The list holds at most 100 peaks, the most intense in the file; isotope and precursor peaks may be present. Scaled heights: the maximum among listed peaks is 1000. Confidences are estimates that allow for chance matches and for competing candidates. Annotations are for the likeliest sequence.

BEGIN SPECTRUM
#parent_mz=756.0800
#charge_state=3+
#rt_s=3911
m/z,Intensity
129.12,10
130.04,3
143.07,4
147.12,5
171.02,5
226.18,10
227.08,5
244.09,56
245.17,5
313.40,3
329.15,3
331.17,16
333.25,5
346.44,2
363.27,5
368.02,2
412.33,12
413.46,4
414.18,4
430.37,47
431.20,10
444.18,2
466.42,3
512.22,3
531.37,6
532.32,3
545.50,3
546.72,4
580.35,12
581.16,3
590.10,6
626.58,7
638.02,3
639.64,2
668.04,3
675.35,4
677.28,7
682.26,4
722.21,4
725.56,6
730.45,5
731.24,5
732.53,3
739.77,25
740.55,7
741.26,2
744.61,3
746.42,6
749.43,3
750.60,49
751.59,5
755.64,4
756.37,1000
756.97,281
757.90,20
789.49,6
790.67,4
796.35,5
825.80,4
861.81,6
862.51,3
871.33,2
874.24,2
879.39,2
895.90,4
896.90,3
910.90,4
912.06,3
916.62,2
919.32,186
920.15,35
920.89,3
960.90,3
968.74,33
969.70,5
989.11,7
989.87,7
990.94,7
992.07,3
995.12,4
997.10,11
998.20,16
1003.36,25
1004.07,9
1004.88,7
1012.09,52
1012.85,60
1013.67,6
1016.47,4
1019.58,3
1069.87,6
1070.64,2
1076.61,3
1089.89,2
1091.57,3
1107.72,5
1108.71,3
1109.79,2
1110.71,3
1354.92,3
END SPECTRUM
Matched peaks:
m/z 919.32: b17(2+)
m/z 244.09: y2
m/z 1012.09: b19(2+)
m/z 430.37: y4
m/z 968.74: b18(2+)
m/z 739.77: b14(2+)
m/z 1003.36: y9
m/z 331.17: y3
m/z 580.35: y10(2+)
m/z 431.20: y4 13C
m/z 226.18: y2-18
m/z 789.49: y7
m/z 725.56: b7
m/z 147.12: y1
m/z 363.27: b7(2+)
m/z 1107.72: b11
m/z 143.07: b3(2+)
m/z 790.67: y7 13C
m/z 1108.71: b11 13C
Peptide call: RAGEVIVVAPDRVDLMDVSPK
Match confidence: secure, 99%
Modifications: none
Taxon: Methylorubrum extorquens

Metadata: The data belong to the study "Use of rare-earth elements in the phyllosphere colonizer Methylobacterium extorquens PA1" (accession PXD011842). organism=Methylorubrum extorquens PA1. Sample conditions: strain: PA1; material: bacterial cells. Proteins were digested with trypsin. MS/MS on Orbitrap Fusion, fragmentation by HCD. The fragment scans are low resolution (about ±0.5 m/z).